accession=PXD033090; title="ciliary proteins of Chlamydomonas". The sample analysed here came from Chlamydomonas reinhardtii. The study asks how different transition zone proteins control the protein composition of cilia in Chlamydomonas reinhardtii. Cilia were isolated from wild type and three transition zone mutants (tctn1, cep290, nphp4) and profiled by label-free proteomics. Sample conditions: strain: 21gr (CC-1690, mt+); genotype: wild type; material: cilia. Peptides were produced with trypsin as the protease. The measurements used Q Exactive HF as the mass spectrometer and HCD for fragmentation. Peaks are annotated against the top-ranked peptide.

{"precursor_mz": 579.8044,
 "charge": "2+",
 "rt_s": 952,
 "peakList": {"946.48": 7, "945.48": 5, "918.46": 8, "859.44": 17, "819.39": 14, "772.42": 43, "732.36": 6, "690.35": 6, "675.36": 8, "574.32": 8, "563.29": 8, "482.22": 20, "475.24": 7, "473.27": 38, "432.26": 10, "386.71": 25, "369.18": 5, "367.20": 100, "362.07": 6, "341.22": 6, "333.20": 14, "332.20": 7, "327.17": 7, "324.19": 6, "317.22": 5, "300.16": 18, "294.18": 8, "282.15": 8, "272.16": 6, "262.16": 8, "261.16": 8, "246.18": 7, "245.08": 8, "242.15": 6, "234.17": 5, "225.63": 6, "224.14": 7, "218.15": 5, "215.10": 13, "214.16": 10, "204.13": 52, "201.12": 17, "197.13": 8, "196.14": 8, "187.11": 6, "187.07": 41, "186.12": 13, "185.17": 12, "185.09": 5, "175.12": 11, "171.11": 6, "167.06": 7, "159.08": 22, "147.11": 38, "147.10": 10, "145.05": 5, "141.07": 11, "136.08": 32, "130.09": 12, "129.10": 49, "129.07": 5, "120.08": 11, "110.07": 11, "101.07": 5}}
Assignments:
- 147.11: y1 +K
- 218.15: y2 +A
- 473.27: y5 +PSA
- 574.32: y6 +T
- 675.36: y7 +T
- 772.42: y8 +P
- 386.71: y8 2+
- 859.44: y9 +S
- 187.07: b2 +GE
- 300.16: b3 +L
- 129.10: y1-H2O
- 130.09: y1-NH3
- 201.12: y2-NH3
- 282.15: b3-H2O
- 369.18: b4-H2O
- 159.08: a2
- 272.16: a3
- 327.17: int. PSAA
Match: GELSPTTPSAAK, probability 99%
Explained intensity: 40% | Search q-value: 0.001 | Taxon: Chlamydomonas reinhardtii | Observed mass: 1157.594 Da | Order not shown by the fragments: G1-E2, P8-A10